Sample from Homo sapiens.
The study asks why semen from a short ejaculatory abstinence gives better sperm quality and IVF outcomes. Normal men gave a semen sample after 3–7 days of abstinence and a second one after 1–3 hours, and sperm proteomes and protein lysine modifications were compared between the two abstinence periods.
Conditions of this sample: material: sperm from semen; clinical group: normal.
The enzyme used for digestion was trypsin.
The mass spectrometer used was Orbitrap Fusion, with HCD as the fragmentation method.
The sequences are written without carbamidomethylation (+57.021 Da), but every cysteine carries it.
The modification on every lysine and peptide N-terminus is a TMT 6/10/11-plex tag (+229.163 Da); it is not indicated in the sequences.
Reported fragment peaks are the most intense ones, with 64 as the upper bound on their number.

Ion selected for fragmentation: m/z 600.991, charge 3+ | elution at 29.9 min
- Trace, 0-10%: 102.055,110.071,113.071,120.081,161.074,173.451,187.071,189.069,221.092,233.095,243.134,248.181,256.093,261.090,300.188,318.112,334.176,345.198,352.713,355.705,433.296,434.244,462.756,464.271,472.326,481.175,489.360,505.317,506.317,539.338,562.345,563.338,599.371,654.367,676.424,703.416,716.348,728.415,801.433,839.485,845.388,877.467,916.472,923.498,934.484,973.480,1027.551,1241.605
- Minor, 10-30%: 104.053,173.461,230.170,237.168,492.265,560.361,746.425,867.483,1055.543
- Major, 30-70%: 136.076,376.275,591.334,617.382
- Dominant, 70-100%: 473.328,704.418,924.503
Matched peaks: y1 376.275; y2 473.328; y2(2+) 237.168; y3 560.361; y4 617.382; y5 746.425; y6 877.467; y7 934.484; b1 345.198; b2 492.265; b3 591.334; b4 704.418; b5 867.483; b6 924.503; b7 1055.543; b9 1241.605; y4-H2O 599.371; y4-H2O(2+) 300.188; y5-H2O 728.415; y7-H2O 916.472; a2 464.271; a3 563.338; a4 676.424; a5 839.485; a7 1027.551; GM-CO internal 161.074; EG internal 187.071; GM internal 189.069; YG internal 221.092; ME-CO internal 233.095; ME internal 261.090; GME internal 318.112; IYG internal 334.176; YGME internal 481.175; imm(E) 102.055; imm(M) 104.053; imm(F) 120.081; imm(Y) 136.076; cleaved tag 230.170
Rank 1: DFVIYGMEGSPK, probability 0.99
Modified residues: only the fixed ones
Calculated mass: 1799.9534 Da
Taxon: Homo sapiens
Precursor neutral mass: 1799.951 Da
Order taken from the database: none